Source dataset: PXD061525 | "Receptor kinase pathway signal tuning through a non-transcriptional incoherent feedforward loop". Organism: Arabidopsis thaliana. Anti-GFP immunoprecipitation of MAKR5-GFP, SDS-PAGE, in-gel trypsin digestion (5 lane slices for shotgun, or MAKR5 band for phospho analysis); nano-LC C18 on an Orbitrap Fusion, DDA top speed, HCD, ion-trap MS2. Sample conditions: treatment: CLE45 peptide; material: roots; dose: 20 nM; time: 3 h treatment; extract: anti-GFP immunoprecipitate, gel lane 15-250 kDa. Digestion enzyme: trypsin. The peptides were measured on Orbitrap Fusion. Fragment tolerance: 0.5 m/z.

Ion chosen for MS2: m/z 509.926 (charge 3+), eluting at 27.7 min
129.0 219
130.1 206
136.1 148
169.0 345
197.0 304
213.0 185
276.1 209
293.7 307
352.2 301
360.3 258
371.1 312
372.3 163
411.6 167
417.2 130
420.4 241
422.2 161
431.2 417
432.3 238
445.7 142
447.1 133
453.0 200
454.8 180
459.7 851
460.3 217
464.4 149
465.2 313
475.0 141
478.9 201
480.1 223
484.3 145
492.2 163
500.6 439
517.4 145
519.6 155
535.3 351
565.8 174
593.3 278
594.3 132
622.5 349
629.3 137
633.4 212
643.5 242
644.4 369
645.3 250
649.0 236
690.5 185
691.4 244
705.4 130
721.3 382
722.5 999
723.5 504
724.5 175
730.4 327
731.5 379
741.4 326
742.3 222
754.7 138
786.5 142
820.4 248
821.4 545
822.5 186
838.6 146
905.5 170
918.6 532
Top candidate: LTHIQPDTSTSAEK
Chance of being right: 99%
Molecular formula: C64H106N18O25 | Monoisotopic mass: 1526.7577 Da | Share of listed intensity explained: 17% | Backbone bonds with an ion: 8 of 13 | Measured neutral mass: 1526.756 Da
Annotated peaks:
129.0	y1-H2O
276.1	y2
352.2	b3
417.2	y4-NH3
465.2	b4
535.3	y5
593.3	b5
594.3	b5 isotope
622.5	y6
690.5	b6
691.4	b13++
838.6	y8